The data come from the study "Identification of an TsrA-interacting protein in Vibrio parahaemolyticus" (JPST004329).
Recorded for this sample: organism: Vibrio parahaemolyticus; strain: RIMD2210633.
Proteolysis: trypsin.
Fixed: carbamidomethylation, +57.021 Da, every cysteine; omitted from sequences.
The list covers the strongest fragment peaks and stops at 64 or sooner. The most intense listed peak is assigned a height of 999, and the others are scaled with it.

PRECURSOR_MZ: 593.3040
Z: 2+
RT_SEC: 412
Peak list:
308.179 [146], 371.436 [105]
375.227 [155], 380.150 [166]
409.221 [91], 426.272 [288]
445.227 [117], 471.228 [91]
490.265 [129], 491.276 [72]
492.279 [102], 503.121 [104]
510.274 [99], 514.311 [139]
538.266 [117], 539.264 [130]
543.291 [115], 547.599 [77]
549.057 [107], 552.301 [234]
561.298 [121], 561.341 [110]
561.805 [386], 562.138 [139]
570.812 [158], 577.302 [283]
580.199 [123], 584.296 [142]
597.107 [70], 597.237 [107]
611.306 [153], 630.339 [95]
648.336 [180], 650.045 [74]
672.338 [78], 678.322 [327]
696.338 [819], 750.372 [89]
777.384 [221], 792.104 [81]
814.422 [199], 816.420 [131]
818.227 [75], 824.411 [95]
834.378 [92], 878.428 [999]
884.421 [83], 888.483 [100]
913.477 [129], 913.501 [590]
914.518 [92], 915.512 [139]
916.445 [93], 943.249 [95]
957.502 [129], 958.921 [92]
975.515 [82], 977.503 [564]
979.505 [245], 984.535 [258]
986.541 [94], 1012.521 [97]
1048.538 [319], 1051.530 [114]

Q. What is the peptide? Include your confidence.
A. HAVTEASPM(ox)VK
Match confidence: secure
Close rivals: -

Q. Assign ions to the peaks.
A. 490.265 (y4), 577.302 (y5), 648.336 (y6), 777.384 (y7), 878.428 (y8), 977.503 (y9), 1048.538 (y10), 409.221 (b4), 538.266 (b5), 696.338 (b7), 426.272 (y4-64), 630.339 (y6-18), 913.501 (y9-64), 984.535 (y10-64), 678.322 (b7-18), 584.296 (parent-18^2+)

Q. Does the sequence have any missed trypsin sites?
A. No site was missed.

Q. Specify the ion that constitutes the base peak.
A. That peak, m/z 878.428, is y8: the last 8 residues (TEASPMVK), charge 1+.

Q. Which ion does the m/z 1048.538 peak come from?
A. At m/z 1048.538: y10, corresponding to the last 10 residues (AVTEASPMVK), charge 1+.

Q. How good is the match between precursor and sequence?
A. Expected m/z 593.3003; deviation +6.3 ppm.